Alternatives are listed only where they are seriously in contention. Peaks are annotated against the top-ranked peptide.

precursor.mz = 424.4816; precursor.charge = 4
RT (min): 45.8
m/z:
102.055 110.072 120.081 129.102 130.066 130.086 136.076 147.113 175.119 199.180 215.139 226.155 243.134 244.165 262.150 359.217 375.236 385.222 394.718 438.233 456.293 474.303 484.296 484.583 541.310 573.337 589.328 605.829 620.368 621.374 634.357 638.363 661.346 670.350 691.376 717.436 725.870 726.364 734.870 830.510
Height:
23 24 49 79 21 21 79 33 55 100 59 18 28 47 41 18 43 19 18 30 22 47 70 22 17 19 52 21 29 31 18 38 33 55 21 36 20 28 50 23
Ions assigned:
y1: 175.12
y2: 262.15
y3: 375.24
y4: 474.30
y5: 589.33
y6: 717.44
y6²⁺: 359.22
y7: 830.51
y8²⁺: 484.30
y9²⁺: 541.31
y10²⁺: 605.83
y11²⁺: 670.35
y12²⁺: 734.87
y4-H2O: 456.29
y11-H2O²⁺: 661.35
y12-H2O²⁺: 725.87
y12-NH3²⁺: 726.36
a2: 199.18
internal-LE-CO: 215.14
internal-LE: 243.13
immonium E: 102.06
immonium H: 110.07
Peptide call: ILEEENHIKDVLSR
Confidence: 0.99
Close rivals: none found
Modifications: none
Formula: C73H123N21O25
Monoisotopic mass: 1693.8999 Da
Mass error: -1.5 ppm
Explained intensity: 59%
Cleavages seen: 12 of 13
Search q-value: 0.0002
Protein: Exportin-5 (Xpo5, Q924C1)
Location: 105-118

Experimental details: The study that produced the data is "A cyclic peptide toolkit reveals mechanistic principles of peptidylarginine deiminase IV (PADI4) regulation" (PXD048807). The sample material stems from Mus musculus. Sample conditions: strain: E14 mouse embryonic stem cells; material: cell lysate; genotype: stable expression of human PADI4; extract: cyclic peptide pull-down. The proteins underwent trypsin digestion. The fragmentation method was HCD, and the measurements were made on Q Exactive.